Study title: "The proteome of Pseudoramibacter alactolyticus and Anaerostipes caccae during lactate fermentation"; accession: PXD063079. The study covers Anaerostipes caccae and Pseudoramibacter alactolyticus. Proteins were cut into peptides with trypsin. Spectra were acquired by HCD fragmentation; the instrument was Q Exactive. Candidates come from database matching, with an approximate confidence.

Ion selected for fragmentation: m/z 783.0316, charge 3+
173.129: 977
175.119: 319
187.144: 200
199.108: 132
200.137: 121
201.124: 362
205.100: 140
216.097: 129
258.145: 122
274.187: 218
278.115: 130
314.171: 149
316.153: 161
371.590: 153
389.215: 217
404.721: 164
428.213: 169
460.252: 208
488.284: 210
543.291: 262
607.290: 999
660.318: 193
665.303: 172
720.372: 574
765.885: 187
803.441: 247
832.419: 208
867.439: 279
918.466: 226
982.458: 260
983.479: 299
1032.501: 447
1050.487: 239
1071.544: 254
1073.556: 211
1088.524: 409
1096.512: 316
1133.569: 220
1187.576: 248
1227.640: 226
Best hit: SLDSKEPTTEYNDFIM[+15.9949]GEVR
Chance of being right: 99%
Modified residues: oxidation on M16 | Formula: C100H155N25O38S | Monoisotopic mass: 2346.0686 Da | Precursor mass error: +1.9 ppm | Matched intensity: 59% | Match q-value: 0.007 | Taxon: Anaerostipes caccae | Residues the ladder does not order: S1-L2, S4-E6, P7-E10, G17-E18
Ion assignments: {"y1": 175.119, "y2": 274.187, "y4": 460.252, "y5": 607.290, "y6": 720.372, "y7": 867.439, "y8": 982.458, "y9": 1096.512, "b2": 201.124, "b3": 316.153, "b6": 660.318, "b10": 1088.524, "y5-64": 543.291, "y7-64": 803.441, "y8-64": 918.466, "a2": 173.129, "int PT": 199.108, "int KE": 258.145, "int YN": 278.115}